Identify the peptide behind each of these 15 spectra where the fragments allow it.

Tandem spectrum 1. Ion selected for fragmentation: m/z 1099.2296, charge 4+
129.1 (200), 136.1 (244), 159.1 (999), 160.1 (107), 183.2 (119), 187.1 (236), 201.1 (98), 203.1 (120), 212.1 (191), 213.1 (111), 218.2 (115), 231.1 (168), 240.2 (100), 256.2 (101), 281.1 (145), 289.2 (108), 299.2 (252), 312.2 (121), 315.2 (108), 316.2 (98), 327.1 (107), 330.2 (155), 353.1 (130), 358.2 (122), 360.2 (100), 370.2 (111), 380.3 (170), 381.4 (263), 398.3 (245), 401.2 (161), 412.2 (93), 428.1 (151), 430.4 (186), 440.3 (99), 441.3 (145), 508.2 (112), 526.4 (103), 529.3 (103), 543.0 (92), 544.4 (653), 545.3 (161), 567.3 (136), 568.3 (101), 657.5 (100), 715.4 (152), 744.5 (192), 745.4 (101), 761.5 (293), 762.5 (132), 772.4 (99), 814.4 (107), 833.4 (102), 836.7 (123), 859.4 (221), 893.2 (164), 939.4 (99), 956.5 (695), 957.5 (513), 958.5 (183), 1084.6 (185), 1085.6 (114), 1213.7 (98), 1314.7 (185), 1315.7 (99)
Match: no peptide assigned

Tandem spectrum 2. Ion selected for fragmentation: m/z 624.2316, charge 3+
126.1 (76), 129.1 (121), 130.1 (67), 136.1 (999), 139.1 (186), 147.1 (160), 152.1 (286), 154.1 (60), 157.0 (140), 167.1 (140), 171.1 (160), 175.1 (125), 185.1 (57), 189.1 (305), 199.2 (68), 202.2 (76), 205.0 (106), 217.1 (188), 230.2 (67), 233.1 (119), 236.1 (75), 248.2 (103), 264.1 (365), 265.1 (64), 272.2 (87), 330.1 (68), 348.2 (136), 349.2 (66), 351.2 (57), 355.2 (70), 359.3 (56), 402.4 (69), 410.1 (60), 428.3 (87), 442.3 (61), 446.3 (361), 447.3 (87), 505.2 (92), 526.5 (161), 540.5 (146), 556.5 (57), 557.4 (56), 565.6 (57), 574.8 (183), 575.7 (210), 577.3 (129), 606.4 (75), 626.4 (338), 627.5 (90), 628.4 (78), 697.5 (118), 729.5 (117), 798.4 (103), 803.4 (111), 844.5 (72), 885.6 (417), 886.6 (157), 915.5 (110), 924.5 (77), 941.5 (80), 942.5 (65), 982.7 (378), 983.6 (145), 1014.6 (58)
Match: SENSSTQS[+79.9663]S[+79.9663]PEMPTTK (0.50); or SENSST[+79.9663]QSS[+79.9663]PEMPTTK (0.15); or SENSS[+79.9663]TQSS[+79.9663]PEMPTTK (0.05); or SENS[+79.9663]STQSS[+79.9663]PEMPTTK (0.05)
What each peak is for the leading candidate:
126.1 76 ?
129.1 121 y1-H2O
130.1 67 ?
136.1 999 ?
139.1 186 ?
147.1 160 y1
152.1 286 ?
154.1 60 ?
157.0 140 ?
167.1 140 ?
171.1 160 ?
175.1 125 y3++
185.1 57 ?
189.1 305 a2
199.2 68 b2-H2O
202.2 76 ?
205.0 106 ?
217.1 188 b2
230.2 67 y2-H2O
233.1 119 ?
236.1 75 ?
248.2 103 y2
264.1 365 ?
265.1 64 ?
272.2 87 ?
330.1 68 ?
348.2 136 ?
349.2 66 ?
351.2 57 ?
355.2 70 ?
359.3 56 ?
402.4 69 ?
410.1 60 ?
428.3 87 y4-H2O
442.3 61 b8-H2O++
446.3 361 y4
447.3 87 y4 isotope
505.2 92 b5
526.5 161 ?
540.5 146 ?
556.5 57 ?
557.4 56 ?
565.6 57 ?
574.8 183 ?
575.7 210 ?
577.3 129 y5
606.4 75 b6
626.4 338 ?
627.5 90 ?
628.4 78 ?
697.5 118 ?
729.5 117 ?
798.4 103 ?
803.4 111 y7
844.5 72 ?
885.6 417 ?
886.6 157 ?
915.5 110 ?
924.5 77 ?
941.5 80 ?
942.5 65 ?
982.7 378 ?
983.6 145 ?
1014.6 58 ?

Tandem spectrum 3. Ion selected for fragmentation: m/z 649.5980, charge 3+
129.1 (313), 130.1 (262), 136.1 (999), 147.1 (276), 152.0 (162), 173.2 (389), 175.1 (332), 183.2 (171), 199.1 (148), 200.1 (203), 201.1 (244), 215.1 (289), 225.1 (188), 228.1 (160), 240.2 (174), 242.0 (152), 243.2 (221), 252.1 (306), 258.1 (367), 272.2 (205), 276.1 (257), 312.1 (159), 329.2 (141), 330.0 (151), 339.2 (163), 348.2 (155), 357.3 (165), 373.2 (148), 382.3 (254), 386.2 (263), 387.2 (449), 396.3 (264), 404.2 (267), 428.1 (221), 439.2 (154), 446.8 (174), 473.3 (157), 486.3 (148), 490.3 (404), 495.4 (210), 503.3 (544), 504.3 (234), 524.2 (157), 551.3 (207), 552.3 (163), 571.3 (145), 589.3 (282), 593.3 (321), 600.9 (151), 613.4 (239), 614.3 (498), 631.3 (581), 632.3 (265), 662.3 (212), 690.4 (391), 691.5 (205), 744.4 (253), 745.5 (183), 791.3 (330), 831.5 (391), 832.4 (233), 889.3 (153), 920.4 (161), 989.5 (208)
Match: LESHGS[+79.9663]S[+79.9663]EESLQVQEK (0.65); or LES[+79.9663]HGSS[+79.9663]EESLQVQEK (0.30)
What each peak is for the leading candidate:
129.1 313 y1-H2O
130.1 262 ?
136.1 999 ?
147.1 276 y1
152.0 162 ?
173.2 389 ?
175.1 332 ?
183.2 171 ?
199.1 148 ?
200.1 203 ?
201.1 244 ?
215.1 289 a2
225.1 188 b2-H2O
228.1 160 ?
240.2 174 ?
242.0 152 ?
243.2 221 b2
252.1 306 y4++
258.1 367 y2-H2O
272.2 205 ?
276.1 257 y2
312.1 159 b3-H2O
329.2 141 ?
330.0 151 ?
339.2 163 ?
348.2 155 ?
357.3 165 ?
373.2 148 ?
382.3 254 ?
386.2 263 y3-H2O
387.2 449 y3-NH3
396.3 264 ?
404.2 267 y3
428.1 221 ?
439.2 154 a4
446.8 174 ?
473.3 157 ?
486.3 148 ?
490.3 404 ?
495.4 210 ?
503.3 544 y4
504.3 234 y4 isotope
524.2 157 b5
551.3 207 ?
552.3 163 ?
571.3 145 ?
589.3 282 ?
593.3 321 b6-H3PO4 or b10-H2O++
600.9 151 ?
613.4 239 ?
614.3 498 y5-NH3
631.3 581 y5
632.3 265 y5 isotope
662.3 212 ?
690.4 391 ?
691.5 205 ?
744.4 253 y6
745.5 183 ?
791.3 330 ?
831.5 391 y7
832.4 233 y7 isotope
889.3 153 ?
920.4 161 ?
989.5 208 ?

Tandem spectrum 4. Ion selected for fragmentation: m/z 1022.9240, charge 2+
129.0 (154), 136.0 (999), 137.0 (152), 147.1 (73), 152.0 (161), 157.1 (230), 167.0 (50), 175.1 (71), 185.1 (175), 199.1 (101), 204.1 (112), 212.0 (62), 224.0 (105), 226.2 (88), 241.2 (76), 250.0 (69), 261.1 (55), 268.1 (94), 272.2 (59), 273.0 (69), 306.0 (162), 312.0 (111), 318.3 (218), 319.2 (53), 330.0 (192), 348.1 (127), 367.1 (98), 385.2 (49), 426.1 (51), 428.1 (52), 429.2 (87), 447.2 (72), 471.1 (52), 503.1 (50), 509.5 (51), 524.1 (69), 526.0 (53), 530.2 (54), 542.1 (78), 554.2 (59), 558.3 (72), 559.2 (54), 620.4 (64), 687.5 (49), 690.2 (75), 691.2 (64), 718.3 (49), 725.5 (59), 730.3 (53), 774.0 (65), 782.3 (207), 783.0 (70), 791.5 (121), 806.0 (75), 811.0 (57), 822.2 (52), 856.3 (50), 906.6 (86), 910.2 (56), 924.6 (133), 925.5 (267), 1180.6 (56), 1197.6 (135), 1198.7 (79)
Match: SPT[+79.9663]PSLS[+79.9663]PARNSDQEGGGK (0.15); or SPT[+79.9663]PSLSPARNS[+79.9663]DQEGGGK (0.15); or S[+79.9663]PT[+79.9663]PSLSPARNSDQEGGGK (0.15); or S[+79.9663]PTPSLS[+79.9663]PARNSDQEGGGK (0.10)
What each peak is for the leading candidate:
129.0 154 y1-H2O
136.0 999 ?
137.0 152 ?
147.1 73 y1
152.0 161 ?
157.1 230 a2
167.0 50 b2-H2O
175.1 71 ?
185.1 175 b2
199.1 101 ?
204.1 112 y2
212.0 62 ?
224.0 105 ?
226.2 88 ?
241.2 76 ?
250.0 69 ?
261.1 55 y3
268.1 94 b3-H3PO4
272.2 59 ?
273.0 69 ?
306.0 162 ?
312.0 111 ?
318.3 218 y4
319.2 53 ?
330.0 192 ?
348.1 127 b3-H2O
367.1 98 ?
385.2 49 ?
426.1 51 ?
428.1 52 ?
429.2 87 y5-H2O
447.2 72 y5
471.1 52 ?
503.1 50 ?
509.5 51 ?
524.1 69 ?
526.0 53 ?
530.2 54 ?
542.1 78 ?
554.2 59 ?
558.3 72 y6-NH3
559.2 54 ?
620.4 64 ?
687.5 49 ?
690.2 75 y7
691.2 64 ?
718.3 49 ?
725.5 59 ?
730.3 53 ?
774.0 65 ?
782.3 207 ?
783.0 70 ?
791.5 121 ?
806.0 75 ?
811.0 57 ?
822.2 52 ?
856.3 50 ?
906.6 86 ?
910.2 56 ?
924.6 133 ?
925.5 267 ?
1180.6 56 ?
1197.6 135 y12-H2O
1198.7 79 ?

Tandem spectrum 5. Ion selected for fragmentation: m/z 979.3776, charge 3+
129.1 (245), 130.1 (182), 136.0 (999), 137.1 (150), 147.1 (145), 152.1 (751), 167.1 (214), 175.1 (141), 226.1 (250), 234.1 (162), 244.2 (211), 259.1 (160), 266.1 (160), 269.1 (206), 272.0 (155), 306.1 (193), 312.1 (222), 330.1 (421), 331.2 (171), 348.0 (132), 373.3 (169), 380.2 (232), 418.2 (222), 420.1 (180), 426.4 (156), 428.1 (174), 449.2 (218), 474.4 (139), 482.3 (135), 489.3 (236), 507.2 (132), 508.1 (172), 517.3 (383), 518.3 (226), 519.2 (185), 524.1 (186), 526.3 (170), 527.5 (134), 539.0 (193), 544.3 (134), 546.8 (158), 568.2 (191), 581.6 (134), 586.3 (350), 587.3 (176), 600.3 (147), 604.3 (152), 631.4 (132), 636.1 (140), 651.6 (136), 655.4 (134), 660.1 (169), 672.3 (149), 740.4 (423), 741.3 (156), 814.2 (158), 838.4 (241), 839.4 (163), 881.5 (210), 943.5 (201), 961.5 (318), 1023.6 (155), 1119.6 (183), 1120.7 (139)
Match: not identified

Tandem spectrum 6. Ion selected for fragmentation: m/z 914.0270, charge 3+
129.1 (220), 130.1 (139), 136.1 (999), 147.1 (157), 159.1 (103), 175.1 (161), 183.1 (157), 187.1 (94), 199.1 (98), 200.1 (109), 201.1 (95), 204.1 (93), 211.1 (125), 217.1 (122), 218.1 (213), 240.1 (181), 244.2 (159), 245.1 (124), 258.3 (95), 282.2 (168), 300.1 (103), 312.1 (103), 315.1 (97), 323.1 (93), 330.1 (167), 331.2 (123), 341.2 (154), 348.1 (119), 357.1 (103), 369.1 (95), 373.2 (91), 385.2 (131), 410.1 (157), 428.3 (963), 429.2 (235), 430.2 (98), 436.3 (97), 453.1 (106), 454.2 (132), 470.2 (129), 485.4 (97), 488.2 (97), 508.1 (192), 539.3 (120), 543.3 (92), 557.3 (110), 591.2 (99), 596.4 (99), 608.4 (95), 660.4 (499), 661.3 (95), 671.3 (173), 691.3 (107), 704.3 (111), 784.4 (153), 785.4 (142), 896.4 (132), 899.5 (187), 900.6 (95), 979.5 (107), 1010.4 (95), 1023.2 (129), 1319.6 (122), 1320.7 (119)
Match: none found

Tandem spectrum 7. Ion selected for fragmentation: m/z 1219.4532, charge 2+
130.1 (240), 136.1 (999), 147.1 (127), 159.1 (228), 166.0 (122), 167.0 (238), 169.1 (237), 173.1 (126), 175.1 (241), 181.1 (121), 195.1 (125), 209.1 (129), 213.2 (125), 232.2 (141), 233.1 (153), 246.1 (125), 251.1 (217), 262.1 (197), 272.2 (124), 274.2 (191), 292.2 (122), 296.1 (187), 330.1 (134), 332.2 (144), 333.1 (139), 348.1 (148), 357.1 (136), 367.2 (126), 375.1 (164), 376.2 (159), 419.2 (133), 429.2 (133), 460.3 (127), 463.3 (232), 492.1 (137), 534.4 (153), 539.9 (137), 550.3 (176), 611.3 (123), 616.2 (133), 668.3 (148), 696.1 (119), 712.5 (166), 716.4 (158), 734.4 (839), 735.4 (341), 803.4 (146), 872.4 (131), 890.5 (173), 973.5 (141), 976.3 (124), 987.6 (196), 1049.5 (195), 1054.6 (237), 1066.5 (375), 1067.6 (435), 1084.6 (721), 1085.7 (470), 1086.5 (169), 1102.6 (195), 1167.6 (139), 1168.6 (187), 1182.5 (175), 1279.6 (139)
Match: no reliable match

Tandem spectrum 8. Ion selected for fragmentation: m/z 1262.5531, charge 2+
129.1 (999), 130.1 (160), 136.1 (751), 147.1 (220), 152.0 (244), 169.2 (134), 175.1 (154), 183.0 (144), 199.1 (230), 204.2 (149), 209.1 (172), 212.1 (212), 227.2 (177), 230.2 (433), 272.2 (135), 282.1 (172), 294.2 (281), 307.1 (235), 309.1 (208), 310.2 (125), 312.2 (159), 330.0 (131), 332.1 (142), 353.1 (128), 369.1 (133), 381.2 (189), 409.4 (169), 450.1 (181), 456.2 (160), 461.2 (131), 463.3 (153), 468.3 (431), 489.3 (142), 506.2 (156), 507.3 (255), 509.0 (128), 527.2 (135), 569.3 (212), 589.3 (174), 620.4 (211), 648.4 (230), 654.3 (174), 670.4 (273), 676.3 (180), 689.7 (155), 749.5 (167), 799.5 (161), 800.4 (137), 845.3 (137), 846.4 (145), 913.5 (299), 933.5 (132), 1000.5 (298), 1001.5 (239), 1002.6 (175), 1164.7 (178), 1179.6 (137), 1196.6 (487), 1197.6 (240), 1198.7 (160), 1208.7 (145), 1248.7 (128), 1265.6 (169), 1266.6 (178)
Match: none found

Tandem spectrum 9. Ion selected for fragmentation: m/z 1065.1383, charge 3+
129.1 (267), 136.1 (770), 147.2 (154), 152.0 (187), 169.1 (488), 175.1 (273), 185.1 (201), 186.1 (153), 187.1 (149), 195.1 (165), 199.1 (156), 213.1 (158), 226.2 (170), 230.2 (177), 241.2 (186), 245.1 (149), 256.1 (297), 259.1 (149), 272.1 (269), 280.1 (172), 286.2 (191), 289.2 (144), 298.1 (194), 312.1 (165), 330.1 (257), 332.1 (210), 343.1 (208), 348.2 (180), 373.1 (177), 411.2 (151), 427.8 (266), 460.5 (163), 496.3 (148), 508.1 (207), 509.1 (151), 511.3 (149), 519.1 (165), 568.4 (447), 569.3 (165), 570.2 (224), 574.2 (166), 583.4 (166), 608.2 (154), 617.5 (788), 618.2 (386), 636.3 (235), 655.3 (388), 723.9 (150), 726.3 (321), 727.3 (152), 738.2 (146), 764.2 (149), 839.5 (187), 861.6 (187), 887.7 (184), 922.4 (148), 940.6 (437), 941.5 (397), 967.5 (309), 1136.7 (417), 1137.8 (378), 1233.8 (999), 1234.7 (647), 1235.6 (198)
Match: no confident match

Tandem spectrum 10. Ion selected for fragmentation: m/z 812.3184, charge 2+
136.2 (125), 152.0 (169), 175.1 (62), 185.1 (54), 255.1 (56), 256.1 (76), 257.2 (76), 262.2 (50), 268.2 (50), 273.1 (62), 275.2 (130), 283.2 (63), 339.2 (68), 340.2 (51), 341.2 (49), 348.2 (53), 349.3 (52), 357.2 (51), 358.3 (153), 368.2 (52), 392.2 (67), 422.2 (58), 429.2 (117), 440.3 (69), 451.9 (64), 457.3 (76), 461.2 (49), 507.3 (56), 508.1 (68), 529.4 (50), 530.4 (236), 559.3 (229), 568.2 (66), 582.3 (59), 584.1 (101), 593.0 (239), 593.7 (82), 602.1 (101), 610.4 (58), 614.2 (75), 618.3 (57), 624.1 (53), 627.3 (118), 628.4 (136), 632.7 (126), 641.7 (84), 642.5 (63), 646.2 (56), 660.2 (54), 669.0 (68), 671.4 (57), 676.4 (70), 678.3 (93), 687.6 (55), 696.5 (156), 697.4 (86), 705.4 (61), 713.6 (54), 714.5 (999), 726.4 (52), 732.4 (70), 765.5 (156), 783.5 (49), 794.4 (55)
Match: SSS[+79.9663]PGQHHS[+79.9663]PLSSR (0.35); or S[+79.9663]SSPGQHHS[+79.9663]PLSSR (0.30); or SS[+79.9663]SPGQHHS[+79.9663]PLSSR (0.25)
What each peak is for the leading candidate:
136.2 125 ?
152.0 169 ?
175.1 62 ?
185.1 54 ?
255.1 56 ?
256.1 76 ?
257.2 76 ?
262.2 50 y2
268.2 50 ?
273.1 62 ?
275.2 130 ?
283.2 63 ?
339.2 68 ?
340.2 51 ?
341.2 49 ?
348.2 53 ?
349.3 52 ?
357.2 51 ?
358.3 153 ?
368.2 52 ?
392.2 67 ?
422.2 58 ?
429.2 117 ?
440.3 69 ?
451.9 64 ?
457.3 76 ?
461.2 49 ?
507.3 56 ?
508.1 68 ?
529.4 50 ?
530.4 236 ?
559.3 229 y5
568.2 66 ?
582.3 59 ?
584.1 101 ?
593.0 239 y11-H3PO4++
593.7 82 ?
602.1 101 ?
610.4 58 ?
614.2 75 ?
618.3 57 ?
624.1 53 b6
627.3 118 ?
628.4 136 y6-H3PO4
632.7 126 b12-H3PO4++ or y11-H2O++
641.7 84 y11++
642.5 63 ?
646.2 56 ?
660.2 54 ?
669.0 68 ?
671.4 57 ?
676.4 70 ?
678.3 93 ?
687.6 55 ?
696.5 156 ?
697.4 86 ?
705.4 61 ?
713.6 54 ?
714.5 999 ?
726.4 52 y6
732.4 70 ?
765.5 156 y7-H3PO4
783.5 49 ?
794.4 55 ?

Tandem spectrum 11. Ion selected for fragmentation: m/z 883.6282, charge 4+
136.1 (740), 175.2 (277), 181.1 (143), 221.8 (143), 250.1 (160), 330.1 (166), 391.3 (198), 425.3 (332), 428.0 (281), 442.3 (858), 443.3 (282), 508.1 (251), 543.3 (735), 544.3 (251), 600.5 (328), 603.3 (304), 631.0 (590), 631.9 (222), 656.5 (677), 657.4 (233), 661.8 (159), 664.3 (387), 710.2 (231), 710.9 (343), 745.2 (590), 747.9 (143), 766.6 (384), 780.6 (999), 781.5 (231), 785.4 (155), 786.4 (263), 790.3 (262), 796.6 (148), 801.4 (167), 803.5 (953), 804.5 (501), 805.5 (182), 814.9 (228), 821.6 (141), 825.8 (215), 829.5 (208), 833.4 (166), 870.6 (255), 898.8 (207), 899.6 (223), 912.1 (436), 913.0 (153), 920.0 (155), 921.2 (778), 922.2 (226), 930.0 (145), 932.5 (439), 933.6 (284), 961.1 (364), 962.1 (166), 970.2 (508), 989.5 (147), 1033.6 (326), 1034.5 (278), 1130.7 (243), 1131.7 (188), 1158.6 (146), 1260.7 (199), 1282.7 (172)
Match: FSRPDESSQNRDS[+79.9663]APTT[+79.9663]PTS[+79.9663]PTEFLTPGLR (0.25); or FSRPDES[+79.9663]SQNRDSAPTT[+79.9663]PTS[+79.9663]PTEFLTPGLR (0.15); or FSRPDESS[+79.9663]QNRDSAPTT[+79.9663]PTS[+79.9663]PTEFLTPGLR (0.10); or FSRPDESSQNRDS[+79.9663]APTTPT[+79.9663]S[+79.9663]PTEFLTPGLR (0.10)
What each peak is for the leading candidate:
136.1 740 ?
175.2 277 y1
181.1 143 ?
221.8 143 y4++
250.1 160 ?
330.1 166 ?
391.3 198 b3
425.3 332 y4-NH3
428.0 281 ?
442.3 858 y4
443.3 282 y4 isotope
508.1 251 ?
543.3 735 y5
544.3 251 y5 isotope
600.5 328 y11-H3PO4++
603.3 304 b5
631.0 590 ?
631.9 222 ?
656.5 677 y6
657.4 233 y6 isotope
661.8 159 ?
664.3 387 ?
710.2 231 ?
710.9 343 ?
745.2 590 b13-H3PO4++
747.9 143 ?
766.6 384 ?
780.6 999 b14-H3PO4++
781.5 231 ?
785.4 155 ?
786.4 263 ?
790.3 262 ?
796.6 148 ?
801.4 167 ?
803.5 953 y7
804.5 501 y7 isotope
805.5 182 ?
814.9 228 ?
821.6 141 ?
825.8 215 ?
829.5 208 ?
833.4 166 ?
870.6 255 ?
898.8 207 ?
899.6 223 ?
912.1 436 ?
913.0 153 ?
920.0 155 ?
921.2 778 ?
922.2 226 ?
930.0 145 ?
932.5 439 y8
933.6 284 y8 isotope
961.1 364 ?
962.1 166 ?
970.2 508 b17-H3PO4++
989.5 147 ?
1033.6 326 y9
1034.5 278 ?
1130.7 243 y10
1131.7 188 y10 isotope
1158.6 146 ?
1260.7 199 ?
1282.7 172 ?

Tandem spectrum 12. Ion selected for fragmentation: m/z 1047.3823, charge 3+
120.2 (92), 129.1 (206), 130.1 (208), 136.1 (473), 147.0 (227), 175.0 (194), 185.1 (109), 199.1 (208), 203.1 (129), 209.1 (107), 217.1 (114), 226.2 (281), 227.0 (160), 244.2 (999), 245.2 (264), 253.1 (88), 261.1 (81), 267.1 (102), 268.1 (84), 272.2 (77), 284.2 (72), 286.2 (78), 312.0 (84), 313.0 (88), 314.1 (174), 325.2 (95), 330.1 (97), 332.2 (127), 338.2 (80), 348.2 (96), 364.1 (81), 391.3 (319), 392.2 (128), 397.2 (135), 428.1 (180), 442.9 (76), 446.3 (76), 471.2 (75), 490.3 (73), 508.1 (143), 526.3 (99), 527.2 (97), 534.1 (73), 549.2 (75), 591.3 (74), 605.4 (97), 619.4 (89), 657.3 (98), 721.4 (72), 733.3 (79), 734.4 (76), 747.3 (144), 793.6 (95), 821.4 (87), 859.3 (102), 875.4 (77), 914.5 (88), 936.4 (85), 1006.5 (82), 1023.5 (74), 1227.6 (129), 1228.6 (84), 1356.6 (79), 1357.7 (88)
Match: DSENS[+79.9663]S[+79.9663]EEEFFDAHEGFSDSDEVFPK (0.85); or DS[+79.9663]ENSS[+79.9663]EEEFFDAHEGFSDSDEVFPK (0.10); or DS[+79.9663]ENS[+79.9663]SEEEFFDAHEGFSDSDEVFPK (0.05)
Backbone bonds with an ion: 14 of 25
What each peak is for the leading candidate:
120.2 92 imm. F
129.1 206 y1-H2O
130.1 208 y1-NH3
136.1 473 ?
147.0 227 y1
175.0 194 a2
185.1 109 b2-H2O
199.1 208 ?
203.1 129 b2
209.1 107 ?
217.1 114 ?
226.2 281 y2-H2O
227.0 160 ?
244.2 999 y2
245.2 264 ?
253.1 88 ?
261.1 81 ?
267.1 102 ?
268.1 84 ?
272.2 77 ?
284.2 72 ?
286.2 78 ?
312.0 84 ?
313.0 88 ?
314.1 174 b3-H2O
325.2 95 ?
330.1 97 ?
332.2 127 b3
338.2 80 ?
348.2 96 ?
364.1 81 ?
391.3 319 y3
392.2 128 ?
397.2 135 ?
428.1 180 b4-H2O
442.9 76 ?
446.3 76 b4
471.2 75 ?
490.3 73 y4
508.1 143 ?
526.3 99 ?
527.2 97 ?
534.1 73 ?
549.2 75 ?
591.3 74 ?
605.4 97 ?
619.4 89 y5
657.3 98 ?
721.4 72 ?
733.3 79 ?
734.4 76 ?
747.3 144 y13++
793.6 95 ?
821.4 87 y7
859.3 102 ?
875.4 77 ?
914.5 88 ?
936.4 85 y8
1006.5 82 y9-NH3
1023.5 74 y9
1227.6 129 y11
1228.6 84 y11 isotope
1356.6 79 y12
1357.7 88 ?

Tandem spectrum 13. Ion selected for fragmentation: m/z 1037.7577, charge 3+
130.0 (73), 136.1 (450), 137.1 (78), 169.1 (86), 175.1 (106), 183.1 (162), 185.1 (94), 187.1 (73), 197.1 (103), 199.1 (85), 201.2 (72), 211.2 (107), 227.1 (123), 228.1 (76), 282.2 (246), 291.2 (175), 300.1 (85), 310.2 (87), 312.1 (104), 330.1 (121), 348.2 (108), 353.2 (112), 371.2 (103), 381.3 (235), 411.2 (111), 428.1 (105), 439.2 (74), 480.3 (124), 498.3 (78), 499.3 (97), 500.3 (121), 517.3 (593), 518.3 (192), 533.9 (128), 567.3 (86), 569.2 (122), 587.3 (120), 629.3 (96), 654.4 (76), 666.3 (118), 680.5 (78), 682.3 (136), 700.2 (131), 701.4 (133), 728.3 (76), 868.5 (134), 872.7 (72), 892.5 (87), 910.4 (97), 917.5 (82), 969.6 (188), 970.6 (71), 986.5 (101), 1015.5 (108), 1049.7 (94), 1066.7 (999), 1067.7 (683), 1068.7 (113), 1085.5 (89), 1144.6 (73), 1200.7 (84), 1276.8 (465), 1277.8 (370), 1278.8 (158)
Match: no confident match

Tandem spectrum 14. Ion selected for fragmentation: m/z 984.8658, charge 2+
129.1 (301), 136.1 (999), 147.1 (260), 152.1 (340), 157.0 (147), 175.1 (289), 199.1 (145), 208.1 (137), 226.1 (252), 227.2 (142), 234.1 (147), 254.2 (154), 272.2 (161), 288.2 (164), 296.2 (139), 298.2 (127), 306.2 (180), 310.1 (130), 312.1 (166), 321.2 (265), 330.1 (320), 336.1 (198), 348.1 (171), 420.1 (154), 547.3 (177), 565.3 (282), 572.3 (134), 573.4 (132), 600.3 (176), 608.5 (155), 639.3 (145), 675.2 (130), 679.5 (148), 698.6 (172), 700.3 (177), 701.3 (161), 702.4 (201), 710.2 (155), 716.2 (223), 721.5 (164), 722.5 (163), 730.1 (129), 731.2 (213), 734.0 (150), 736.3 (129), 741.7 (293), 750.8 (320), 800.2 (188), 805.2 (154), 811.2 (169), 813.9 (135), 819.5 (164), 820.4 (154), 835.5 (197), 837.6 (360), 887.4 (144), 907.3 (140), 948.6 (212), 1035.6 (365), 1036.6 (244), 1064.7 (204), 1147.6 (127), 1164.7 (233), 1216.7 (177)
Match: not identified

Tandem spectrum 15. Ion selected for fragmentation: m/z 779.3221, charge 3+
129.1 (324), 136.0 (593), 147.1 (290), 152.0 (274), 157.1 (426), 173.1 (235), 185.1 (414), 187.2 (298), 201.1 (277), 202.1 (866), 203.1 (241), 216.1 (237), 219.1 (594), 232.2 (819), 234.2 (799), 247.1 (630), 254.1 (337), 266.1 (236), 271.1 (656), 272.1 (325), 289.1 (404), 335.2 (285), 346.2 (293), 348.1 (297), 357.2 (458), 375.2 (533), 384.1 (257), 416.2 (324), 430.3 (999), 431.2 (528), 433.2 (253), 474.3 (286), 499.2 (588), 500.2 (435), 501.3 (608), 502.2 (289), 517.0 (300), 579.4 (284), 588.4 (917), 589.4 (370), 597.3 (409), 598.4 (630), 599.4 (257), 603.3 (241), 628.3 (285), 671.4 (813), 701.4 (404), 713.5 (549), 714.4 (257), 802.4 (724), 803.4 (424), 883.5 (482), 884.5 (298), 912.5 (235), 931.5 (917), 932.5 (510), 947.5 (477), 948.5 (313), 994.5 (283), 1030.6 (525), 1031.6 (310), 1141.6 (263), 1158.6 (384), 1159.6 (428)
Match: SNSLDDSTEDVQSM[+15.9949]DVS[+79.9663]PVSK (0.98)
Backbone bonds with an ion: 6 of 20
What each peak is:
129.1 324 y1-H2O
136.0 593 ?
147.1 290 y1
152.0 274 ?
157.1 426 ?
173.1 235 ?
185.1 414 ?
187.2 298 ?
201.1 277 ?
202.1 866 b2
203.1 241 ?
216.1 237 y2-H2O or y4++
219.1 594 ?
232.2 819 ?
234.2 799 y2
247.1 630 ?
254.1 337 ?
266.1 236 ?
271.1 656 ?
272.1 325 ?
289.1 404 b3
335.2 285 ?
346.2 293 ?
348.1 297 ?
357.2 458 ?
375.2 533 ?
384.1 257 b4-H2O
416.2 324 ?
430.3 999 y4
431.2 528 ?
433.2 253 ?
474.3 286 y9-H3PO4++
499.2 588 y5-H3PO4 or b5-H2O
500.2 435 ?
501.3 608 ?
502.2 289 ?
517.0 300 ?
579.4 284 ?
588.4 917 ?
589.4 370 ?
597.3 409 y5
598.4 630 y6-H3PO4
599.4 257 y6-H3PO4 isotope
603.3 241 ?
628.3 285 ?
671.4 813 ?
701.4 404 ?
713.5 549 y7-H3PO4
714.4 257 y7-H3PO4 isotope
802.4 724 ?
803.4 424 ?
883.5 482 ?
884.5 298 ?
912.5 235 ?
931.5 917 ?
932.5 510 ?
947.5 477 y9-H3PO4
948.5 313 y9-H3PO4 isotope
994.5 283 ?
1030.6 525 ?
1031.6 310 ?
1141.6 263 ?
1158.6 384 ?
1159.6 428 ?

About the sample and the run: Sample species: Mus musculus. The mass spectrometer used for acquisition was Orbitrap Fusion Lumos. Fragments were measured at unit resolution, so match them within 0.5 m/z.